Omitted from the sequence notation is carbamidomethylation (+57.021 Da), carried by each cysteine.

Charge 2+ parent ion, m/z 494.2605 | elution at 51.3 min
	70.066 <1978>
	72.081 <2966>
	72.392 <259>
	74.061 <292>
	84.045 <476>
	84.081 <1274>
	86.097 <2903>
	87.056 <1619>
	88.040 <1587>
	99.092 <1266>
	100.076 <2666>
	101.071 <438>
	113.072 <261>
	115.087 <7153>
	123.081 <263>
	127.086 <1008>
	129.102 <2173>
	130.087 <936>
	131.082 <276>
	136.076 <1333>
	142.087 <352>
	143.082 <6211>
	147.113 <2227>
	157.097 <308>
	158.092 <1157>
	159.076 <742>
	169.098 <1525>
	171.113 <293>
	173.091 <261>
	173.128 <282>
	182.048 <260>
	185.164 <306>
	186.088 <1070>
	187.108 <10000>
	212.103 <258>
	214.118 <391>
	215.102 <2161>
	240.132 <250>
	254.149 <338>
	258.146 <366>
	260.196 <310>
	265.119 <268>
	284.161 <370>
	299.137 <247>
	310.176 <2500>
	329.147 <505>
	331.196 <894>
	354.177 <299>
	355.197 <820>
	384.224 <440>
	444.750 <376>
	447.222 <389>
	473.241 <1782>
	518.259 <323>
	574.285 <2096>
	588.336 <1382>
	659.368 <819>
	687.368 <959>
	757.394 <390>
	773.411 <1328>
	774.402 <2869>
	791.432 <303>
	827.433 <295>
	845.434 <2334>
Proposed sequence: AAASLTYYK
Certainty: confident, 99%
Lower-ranked matches: -
Elemental formula: C46H70N10O14
Bonds covered: 7 of 8
Protein: Glutathione S-transferase (CHLRE_01g044700v5, A0A2K3E7M3)
Location: 247-255
Order not fixed by the main ion series: none
Fragment annotation:
| m/z | ion |
|---|---|
| 115.087 | a2 |
| 143.082 | b2 |
| 86.097 | imm. L/I |
| 774.402 | y6 |
| 310.176 | y2 |
| 845.434 | y7 |
| 147.113 | y1 |
| 129.102 | y1-H2O |
| 574.285 | y4 |
| 473.241 | y3 |
| 136.076 | imm. Y |
| 84.081 | imm. K-NH3 |
| 687.368 | y5 |
| 130.087 | y1-NH3 |
| 159.076 | internal AS |
| 214.118 | b3 |
| 827.433 | y7-H2O |
| 74.061 | imm. T |
| 131.082 | internal AS-CO |
| 265.119 | internal TY |

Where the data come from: Sample organism: Chlamydomonas reinhardtii. Conditions of this sample: material: soluble secretome of mating gametes; extract: SDS-PAGE gel slice, tryptic digest. Digested with trypsin. Acquisition was done on Orbitrap Fusion.